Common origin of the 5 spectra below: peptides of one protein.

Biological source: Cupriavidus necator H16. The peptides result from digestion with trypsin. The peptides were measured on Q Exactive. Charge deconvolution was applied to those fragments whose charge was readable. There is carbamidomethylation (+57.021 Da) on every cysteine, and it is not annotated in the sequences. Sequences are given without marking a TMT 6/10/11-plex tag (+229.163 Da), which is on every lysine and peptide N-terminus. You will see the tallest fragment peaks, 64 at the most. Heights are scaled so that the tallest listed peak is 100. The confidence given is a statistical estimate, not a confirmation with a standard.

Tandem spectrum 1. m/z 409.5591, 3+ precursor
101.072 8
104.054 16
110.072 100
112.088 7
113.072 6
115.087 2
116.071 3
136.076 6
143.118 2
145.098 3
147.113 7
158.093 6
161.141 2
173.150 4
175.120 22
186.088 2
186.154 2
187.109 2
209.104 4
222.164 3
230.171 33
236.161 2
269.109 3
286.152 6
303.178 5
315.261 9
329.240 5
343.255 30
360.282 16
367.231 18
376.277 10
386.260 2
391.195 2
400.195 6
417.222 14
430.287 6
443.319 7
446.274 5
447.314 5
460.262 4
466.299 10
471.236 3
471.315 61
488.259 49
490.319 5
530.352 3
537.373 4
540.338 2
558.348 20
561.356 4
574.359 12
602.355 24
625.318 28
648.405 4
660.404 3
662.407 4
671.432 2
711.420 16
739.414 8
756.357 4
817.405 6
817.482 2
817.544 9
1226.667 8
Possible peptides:
1. LQMHANQR (99%)
Peaks accounted for: 101.072 imm Q, 104.054 imm M, 110.072 imm H, 112.088 imm R-NH3, 158.093 y1-NH3, 175.120 y1, 186.088 internal AN, 209.104 internal HA, 230.171 whole tag, 269.109 internal MH, 286.152 y2-NH3, 303.178 y2, 315.261 a1, 343.255 b1, 400.195 y3-NH3, 417.222 y3, 443.319 a2, 471.236 y4-NH3, 471.315 b2, 488.259 y4, 574.359 a3, 602.355 b3, 625.318 y5, 711.420 a4, 739.414 b4, 756.357 y6, 1226.667 p

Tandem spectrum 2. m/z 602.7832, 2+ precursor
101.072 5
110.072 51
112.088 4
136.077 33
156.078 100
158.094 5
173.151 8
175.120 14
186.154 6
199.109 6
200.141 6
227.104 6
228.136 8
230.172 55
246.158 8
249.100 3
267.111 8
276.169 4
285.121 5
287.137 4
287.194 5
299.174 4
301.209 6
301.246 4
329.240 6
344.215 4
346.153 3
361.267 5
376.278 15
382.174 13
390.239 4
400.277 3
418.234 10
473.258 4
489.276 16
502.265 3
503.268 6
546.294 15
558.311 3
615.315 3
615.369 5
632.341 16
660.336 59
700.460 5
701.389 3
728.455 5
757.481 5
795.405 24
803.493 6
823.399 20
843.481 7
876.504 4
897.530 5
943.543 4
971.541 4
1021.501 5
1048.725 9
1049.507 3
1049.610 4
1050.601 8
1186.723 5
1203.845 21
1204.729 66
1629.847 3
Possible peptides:
1. GMAGNYPEH (99%)
Peaks accounted for: 110.072 imm H, 136.077 imm Y, 156.078 y1, 199.109 internal PE-CO, 227.104 internal PE, 230.172 whole tag, 267.111 y2-H2O, 285.121 y2, 287.194 b1, 382.174 y3, 390.239 a2, 418.234 b2, 489.276 b3, 546.294 b4, 632.341 a5, 660.336 b5, 795.405 a6, 823.399 b6, 1021.501 a8, 1049.507 b8

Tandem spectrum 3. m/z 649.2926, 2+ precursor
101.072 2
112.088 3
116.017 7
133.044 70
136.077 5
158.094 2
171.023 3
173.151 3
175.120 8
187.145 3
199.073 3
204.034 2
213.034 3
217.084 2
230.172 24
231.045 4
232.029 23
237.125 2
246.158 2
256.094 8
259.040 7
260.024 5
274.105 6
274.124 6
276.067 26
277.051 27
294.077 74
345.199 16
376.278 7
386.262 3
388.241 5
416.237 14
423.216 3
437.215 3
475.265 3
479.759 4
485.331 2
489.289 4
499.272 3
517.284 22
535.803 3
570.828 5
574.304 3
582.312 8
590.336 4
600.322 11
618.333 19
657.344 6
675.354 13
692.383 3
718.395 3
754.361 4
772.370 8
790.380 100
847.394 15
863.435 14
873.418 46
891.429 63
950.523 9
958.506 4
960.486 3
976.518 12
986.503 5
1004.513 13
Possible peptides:
1. DATTGDTLCD (99%)
Peaks accounted for: 133.044 imm C(cam), 199.073 internal DT-H2O, 217.084 internal DT, 230.172 whole tag, 256.094 internal TGD-H2O, 274.105 internal TGD, 274.124 internal LC, 276.067 y2-H2O, 294.077 y2, 345.199 b1, 388.241 a2, 416.237 b2, 489.289 a3, 499.272 b3-H2O, 517.284 b3, 590.336 a4, 600.322 b4-H2O, 618.333 b4, 657.344 b5-H2O, 675.354 b5, 772.370 b6-H2O, 790.380 b6, 863.435 a7, 873.418 b7-H2O, 891.429 b7, 976.518 a8, 986.503 b8-H2O, 1004.513 b8

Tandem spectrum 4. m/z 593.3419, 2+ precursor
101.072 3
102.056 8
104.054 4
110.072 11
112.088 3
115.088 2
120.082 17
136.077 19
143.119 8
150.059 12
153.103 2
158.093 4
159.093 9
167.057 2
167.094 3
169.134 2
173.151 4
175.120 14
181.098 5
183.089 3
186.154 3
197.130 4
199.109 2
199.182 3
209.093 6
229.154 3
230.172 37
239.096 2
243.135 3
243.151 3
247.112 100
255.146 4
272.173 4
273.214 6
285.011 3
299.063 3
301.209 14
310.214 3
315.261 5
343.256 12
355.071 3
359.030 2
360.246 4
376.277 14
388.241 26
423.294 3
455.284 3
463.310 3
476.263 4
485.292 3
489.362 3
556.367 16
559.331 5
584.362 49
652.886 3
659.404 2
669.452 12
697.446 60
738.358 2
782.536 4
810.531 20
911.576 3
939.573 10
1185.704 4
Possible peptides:
1. ASPVLLEPM (99%)
Peaks accounted for: 102.056 imm E, 104.054 imm M, 150.059 y1, 169.134 internal PV-CO, 197.130 internal PV, 230.172 whole tag, 243.135 internal LE, 247.112 y2, 273.214 a1, 301.209 b1, 310.214 internal PVL, 360.246 a2, 388.241 b2, 455.284 internal VLLE, 485.292 b3, 556.367 a4, 584.362 b4, 669.452 a5, 697.446 b5, 782.536 a6, 810.531 b6, 911.576 a7, 939.573 b7

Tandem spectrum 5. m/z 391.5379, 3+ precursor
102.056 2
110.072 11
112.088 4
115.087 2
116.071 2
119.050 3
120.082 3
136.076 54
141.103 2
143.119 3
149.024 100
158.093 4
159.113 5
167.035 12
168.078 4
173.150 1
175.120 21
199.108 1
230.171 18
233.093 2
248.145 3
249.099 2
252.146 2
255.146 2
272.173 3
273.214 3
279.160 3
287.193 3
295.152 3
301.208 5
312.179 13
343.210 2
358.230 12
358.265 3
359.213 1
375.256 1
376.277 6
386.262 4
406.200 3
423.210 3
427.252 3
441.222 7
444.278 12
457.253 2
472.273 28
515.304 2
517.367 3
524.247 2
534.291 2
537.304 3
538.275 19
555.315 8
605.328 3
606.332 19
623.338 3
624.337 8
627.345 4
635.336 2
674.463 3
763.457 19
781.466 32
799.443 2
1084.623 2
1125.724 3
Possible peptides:
1. AGNYPEHR (99%)
Peaks accounted for: 102.056 imm E, 110.072 imm H, 112.088 imm R-NH3, 136.076 imm Y, 158.093 y1-NH3, 175.120 y1, 230.171 whole tag, 273.214 a1, 295.152 y2-NH3, 301.208 b1, 312.179 y2, 358.230 b2, 423.210 y3-H2O, 441.222 y3, 444.278 a3, 472.273 b3, 538.275 y4, 635.336 b4

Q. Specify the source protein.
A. Elongation factor G (fusA, Q0K611).

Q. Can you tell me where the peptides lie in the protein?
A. GMAGNYPEH (74-82), AGNYPEHR (76-83), LQMHANQR (364-371), DATTGDTLCD (390-399), ASPVLLEPM (605-613).

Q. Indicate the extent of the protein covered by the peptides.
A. Out of 702 residues, 37; that is 5%.